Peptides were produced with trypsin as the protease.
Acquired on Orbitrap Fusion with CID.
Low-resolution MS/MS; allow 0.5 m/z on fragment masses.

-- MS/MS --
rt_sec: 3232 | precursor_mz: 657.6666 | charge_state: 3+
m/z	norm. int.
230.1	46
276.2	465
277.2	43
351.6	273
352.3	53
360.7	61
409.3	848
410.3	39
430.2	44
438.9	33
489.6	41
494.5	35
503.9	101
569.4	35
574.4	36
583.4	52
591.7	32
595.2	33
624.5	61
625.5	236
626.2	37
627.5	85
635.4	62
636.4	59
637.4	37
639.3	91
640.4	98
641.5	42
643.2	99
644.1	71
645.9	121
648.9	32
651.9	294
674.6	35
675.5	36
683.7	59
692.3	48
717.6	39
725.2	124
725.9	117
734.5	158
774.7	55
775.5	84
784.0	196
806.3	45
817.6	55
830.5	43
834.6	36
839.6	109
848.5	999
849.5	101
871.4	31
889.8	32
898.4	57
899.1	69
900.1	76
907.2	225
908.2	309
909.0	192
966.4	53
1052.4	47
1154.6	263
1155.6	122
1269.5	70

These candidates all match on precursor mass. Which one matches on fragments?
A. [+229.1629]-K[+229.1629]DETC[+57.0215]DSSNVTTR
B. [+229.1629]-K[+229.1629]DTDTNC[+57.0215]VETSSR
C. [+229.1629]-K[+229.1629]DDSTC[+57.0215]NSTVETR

[+229.1629]-K[+229.1629]DDSTC[+57.0215]NSTVETR, labeled C.

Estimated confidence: 99%
Peak identities: y2 at 276.2, b2++ at 351.6, b3++ at 409.3, b6++ at 583.4, y11++ at 635.4, b7++ at 640.4, precursor-H2O+++ at 651.9, y6 at 692.3, b9++ at 734.5, b10++ at 784.0, y7 at 806.3, b3 at 817.6, b11-H2O++ at 839.6, b11++ at 848.5, b12++ at 899.1, y8 at 966.4, y10 at 1154.6, y10 isotope at 1155.6, y11 at 1269.5